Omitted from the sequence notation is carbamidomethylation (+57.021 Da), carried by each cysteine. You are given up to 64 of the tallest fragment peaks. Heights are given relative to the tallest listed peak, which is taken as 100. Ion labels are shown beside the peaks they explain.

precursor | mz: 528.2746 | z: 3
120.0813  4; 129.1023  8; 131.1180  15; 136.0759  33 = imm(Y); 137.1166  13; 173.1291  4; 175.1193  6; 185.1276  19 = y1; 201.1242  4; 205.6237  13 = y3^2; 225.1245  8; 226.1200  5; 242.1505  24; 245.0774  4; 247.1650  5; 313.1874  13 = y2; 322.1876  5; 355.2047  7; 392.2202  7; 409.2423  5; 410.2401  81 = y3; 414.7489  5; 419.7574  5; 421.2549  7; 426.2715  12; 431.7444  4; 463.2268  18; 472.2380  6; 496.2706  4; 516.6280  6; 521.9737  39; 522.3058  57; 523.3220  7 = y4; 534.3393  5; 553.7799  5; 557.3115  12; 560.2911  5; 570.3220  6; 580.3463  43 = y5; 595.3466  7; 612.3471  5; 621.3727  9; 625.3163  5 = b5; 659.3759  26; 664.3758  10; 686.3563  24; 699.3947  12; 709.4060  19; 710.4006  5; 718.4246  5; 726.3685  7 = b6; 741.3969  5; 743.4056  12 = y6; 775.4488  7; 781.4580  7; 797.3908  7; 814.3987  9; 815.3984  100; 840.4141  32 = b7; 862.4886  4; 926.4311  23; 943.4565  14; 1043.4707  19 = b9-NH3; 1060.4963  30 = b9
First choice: LTR[Label:13C(6)15N(4)]DETNYGIPQR[Label:13C(6)15N(4)] (very strong)
Formula: C54[13C]12H107N13[15N]8O23; Mass error: +0.4 ppm; Share of listed intensity explained: 34%; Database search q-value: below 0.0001; Source protein: Small ribosomal subunit protein RACK1 (RACK1, P63244); Precursor neutral mass: 1581.802 Da

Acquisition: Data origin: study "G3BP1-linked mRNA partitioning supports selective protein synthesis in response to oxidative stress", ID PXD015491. Species of origin: Homo sapiens. Sample details: strain: PC-3; material: cells; extract: streptavidin pull-down of APEX-biotinylated proteins; silac mix: light empty-vector APEX control and heavy APEX-G3BP1. Enzyme used for proteolysis: trypsin. MS2 spectra: HCD, acquired on Orbitrap Fusion Lumos.